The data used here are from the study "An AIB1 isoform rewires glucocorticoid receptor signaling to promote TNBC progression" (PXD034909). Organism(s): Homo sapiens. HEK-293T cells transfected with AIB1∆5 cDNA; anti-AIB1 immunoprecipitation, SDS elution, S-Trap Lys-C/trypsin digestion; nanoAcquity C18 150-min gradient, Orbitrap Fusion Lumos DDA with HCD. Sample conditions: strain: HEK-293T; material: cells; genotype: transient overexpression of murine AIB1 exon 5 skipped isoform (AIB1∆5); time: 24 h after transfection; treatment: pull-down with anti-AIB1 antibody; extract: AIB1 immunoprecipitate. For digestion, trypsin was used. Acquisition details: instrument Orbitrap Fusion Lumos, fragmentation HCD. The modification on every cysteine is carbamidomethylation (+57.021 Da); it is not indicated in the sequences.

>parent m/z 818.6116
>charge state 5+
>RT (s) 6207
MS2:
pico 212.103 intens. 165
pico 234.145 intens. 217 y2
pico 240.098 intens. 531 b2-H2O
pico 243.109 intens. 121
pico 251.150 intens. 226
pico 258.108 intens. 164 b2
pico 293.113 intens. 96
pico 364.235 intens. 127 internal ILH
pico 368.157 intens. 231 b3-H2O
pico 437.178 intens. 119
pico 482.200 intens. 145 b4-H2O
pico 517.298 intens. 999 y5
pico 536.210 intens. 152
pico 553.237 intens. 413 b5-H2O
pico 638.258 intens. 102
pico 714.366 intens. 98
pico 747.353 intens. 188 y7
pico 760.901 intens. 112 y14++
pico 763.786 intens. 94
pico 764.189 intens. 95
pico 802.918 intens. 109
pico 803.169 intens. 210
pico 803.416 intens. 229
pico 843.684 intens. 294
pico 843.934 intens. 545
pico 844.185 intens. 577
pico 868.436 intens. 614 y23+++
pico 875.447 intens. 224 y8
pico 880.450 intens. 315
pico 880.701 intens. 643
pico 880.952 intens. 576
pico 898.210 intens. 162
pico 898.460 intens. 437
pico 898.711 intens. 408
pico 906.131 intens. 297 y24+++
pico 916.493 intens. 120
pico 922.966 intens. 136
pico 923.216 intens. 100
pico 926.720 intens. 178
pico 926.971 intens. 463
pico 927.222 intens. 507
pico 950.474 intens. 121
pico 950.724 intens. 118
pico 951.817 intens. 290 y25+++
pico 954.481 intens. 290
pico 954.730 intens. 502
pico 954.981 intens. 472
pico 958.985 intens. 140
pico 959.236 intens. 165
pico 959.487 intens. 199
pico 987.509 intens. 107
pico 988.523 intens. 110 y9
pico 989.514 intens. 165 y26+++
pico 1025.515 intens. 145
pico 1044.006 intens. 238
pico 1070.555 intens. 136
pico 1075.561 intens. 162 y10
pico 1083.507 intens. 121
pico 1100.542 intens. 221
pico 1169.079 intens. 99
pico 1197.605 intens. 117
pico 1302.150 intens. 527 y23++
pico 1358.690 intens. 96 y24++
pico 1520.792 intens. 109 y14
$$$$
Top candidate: EQQNAFYEILHLPNLTEEQRN[Deamidated]GFIQSLKDDPSVSK - 0.65; alternatively EQQNAFYEILHLPN[Deamidated]LTEEQRNGFIQSLKDDPSVSK - 0.10; alternatively another sequence or form - 0.25
Measured neutral mass: 4088.022 Da